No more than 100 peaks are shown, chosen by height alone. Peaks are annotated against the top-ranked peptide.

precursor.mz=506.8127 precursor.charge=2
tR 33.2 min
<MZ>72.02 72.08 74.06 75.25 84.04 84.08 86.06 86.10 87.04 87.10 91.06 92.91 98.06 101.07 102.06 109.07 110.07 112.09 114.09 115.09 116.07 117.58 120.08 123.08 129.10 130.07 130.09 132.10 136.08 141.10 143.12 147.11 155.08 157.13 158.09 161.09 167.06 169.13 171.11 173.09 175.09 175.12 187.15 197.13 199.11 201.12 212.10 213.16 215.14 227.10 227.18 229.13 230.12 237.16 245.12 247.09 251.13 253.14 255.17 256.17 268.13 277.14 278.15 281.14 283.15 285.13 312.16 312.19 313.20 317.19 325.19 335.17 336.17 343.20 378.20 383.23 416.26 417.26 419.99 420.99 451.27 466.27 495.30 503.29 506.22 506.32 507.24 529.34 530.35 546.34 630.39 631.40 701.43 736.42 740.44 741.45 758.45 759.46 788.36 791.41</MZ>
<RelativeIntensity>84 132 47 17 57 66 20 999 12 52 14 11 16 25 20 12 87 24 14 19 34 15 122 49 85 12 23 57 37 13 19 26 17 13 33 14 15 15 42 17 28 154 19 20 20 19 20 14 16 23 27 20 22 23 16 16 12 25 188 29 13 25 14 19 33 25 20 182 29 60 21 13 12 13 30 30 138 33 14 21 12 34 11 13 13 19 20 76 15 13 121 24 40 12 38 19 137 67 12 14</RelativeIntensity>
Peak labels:
m/z 175.12: y_1
m/z 317.19: y_3
m/z 416.26: y_4
m/z 529.34: y_5
m/z 630.39: y_6
m/z 701.43: y_7
m/z 758.45: y_8
m/z 255.17: b_2
m/z 312.19: b_3
m/z 383.23: b_4
m/z 158.09: y_1-17
m/z 229.13: y_2-17
m/z 740.44: y_8-18
m/z 237.16: b_2-18
m/z 466.27: b_5-18
m/z 114.09: a_1
m/z 227.18: a_2
m/z 143.12: internal LG-28
m/z 155.08: internal AT-18
m/z 171.11: internal LG
m/z 173.09: internal AT
m/z 187.15: internal TI-28
m/z 197.13: internal TI-18
m/z 212.10: internal GAT-18
m/z 213.16: internal IV
m/z 215.14: internal TI
m/z 230.12: internal GAT
m/z 343.20: internal LGAT
m/z 72.08: immonium V
m/z 74.06: immonium T
m/z 86.10: immonium L/I
m/z 112.09: immonium R-17
m/z 87.10: immonium L/I isotope
m/z 256.17: b_2 isotope
m/z 313.20: b_3 isotope
m/z 417.26: y_4 isotope
m/z 530.35: y_5 isotope
m/z 631.40: y_6 isotope
m/z 741.45: y_8-18 isotope
m/z 759.46: y_8 isotope
Peptide: (+27.99)-ILGATIVAAR (confidence 0.85)
PTMs: formylation on the N-terminus; Matched intensity: 66%; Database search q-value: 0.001; Protein: Putative Mercuric reductase (NITMOv2_1011, A0A0K2G917); Location: 444-453; Precursor neutral mass: 1011.611 Da

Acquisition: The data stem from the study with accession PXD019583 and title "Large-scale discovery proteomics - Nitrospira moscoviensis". The sample was sourced from Nitrospira moscoviensis. Experimental condition: strain: M-1; genome: NZ_CP011801.1; material: cells; medium: NOB mineral salts medium with nitrite; setting: membrane bioreactor, steady state; extract: membrane protein fraction (DDM solubilised). Cleaved with trypsin. Acquisition instrument: Q Exactive.